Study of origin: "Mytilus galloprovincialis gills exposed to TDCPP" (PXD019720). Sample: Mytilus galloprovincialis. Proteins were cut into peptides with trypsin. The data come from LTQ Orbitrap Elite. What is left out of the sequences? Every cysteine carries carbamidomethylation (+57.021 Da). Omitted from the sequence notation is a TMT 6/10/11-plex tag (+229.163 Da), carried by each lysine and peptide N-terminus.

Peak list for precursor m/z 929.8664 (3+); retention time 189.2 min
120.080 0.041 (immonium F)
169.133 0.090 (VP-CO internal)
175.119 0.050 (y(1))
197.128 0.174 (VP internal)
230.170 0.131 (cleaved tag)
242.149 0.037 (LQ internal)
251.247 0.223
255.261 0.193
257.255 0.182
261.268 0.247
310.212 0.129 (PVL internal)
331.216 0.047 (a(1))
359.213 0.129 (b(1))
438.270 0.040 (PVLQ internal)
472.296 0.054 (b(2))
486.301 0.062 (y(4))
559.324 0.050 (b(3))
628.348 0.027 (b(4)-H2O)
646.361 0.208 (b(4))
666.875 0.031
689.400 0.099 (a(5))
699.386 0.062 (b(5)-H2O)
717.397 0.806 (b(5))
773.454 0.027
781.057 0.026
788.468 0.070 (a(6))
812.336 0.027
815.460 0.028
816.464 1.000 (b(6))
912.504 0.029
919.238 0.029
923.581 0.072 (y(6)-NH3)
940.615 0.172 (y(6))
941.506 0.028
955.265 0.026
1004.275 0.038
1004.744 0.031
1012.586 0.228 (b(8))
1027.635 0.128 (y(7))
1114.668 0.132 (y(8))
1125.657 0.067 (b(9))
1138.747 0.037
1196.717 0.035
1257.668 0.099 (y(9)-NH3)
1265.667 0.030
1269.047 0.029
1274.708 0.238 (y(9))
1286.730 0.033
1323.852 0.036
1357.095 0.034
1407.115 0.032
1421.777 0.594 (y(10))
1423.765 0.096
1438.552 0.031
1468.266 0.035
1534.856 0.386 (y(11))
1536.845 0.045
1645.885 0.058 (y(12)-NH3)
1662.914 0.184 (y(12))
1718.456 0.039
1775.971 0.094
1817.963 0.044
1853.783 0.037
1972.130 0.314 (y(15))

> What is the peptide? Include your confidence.
ELSSAVPVLQLFCSSPKPTLR
Estimated probability: 99%

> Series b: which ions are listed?
b1, b2, b3, b4, b5, b6, b8 and b9.

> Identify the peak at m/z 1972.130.
At m/z 1972.130: y(15), corresponding to the last 15 residues (PVLQLFCSSPKPTLR), charge 1+.